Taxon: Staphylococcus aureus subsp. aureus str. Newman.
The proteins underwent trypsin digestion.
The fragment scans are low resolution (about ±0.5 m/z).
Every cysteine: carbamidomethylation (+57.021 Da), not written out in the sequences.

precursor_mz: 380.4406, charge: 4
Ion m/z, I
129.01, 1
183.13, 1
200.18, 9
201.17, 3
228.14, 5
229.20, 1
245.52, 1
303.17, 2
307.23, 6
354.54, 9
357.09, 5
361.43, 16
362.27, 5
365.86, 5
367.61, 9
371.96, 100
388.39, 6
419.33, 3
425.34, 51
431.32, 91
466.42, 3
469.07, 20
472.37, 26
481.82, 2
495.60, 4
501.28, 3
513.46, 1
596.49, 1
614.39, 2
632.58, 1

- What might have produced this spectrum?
  1. NLENEGKEDKASGK - very high

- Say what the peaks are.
  y6(2+) 303.17 | y7(2+) 367.61 | y9(3+) 307.23 | y11(3+) 388.39 | y12(3+) 431.32 | y13(3+) 469.07 | b2 228.14 | b3 357.09 | y5-H2O 472.37 | y12-H2O(3+) 425.34 | a2 200.18